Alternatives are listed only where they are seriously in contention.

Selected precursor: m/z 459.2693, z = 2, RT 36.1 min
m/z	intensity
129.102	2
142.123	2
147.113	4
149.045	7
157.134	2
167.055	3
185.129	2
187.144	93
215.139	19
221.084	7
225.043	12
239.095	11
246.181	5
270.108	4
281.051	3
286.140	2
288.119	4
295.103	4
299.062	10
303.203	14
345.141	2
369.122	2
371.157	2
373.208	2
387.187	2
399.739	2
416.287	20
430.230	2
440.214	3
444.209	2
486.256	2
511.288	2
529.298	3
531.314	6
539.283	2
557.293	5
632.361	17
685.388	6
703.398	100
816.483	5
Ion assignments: y1-H2O = 129.102; y1 = 147.113; LA-CO internal = 157.134; LA internal = 185.129; a2 = 187.144; b2 = 215.139; y2 = 246.181; ATD-H2O internal = 270.108; DIG internal = 286.140; ATD internal = 288.119; y3 = 303.203; TDIG internal = 387.187; y8-H2O²⁺ = 399.739; y4 = 416.287; y5 = 531.314; y6 = 632.361; y7-H2O = 685.388; y7 = 703.398; y8 = 816.483
Peptide call: TLATDIGVK, 99%
Modifications: none | Molecular formula: C40H72N10O14 | Monoisotopic mass: 916.5229 Da | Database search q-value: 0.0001 | From protein: tRNA pseudouridine synthase B (truB, P65854)

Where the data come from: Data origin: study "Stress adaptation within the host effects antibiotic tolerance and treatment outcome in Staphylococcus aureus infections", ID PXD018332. The sample originates from Staphylococcus aureus. The study asks how host-mediated stress (acidic pH, neutrophils, murine abscesses) and antibiotic treatment promote antibiotic-tolerant persisters in Staphylococcus aureus. Proteomics of insoluble protein fractions was used to link protein aggregation with dormancy and regrowth. The sample: extract: insoluble protein fraction, trypsin digest. Proteins were digested with trypsin. Note that the instrument was Q Exactive.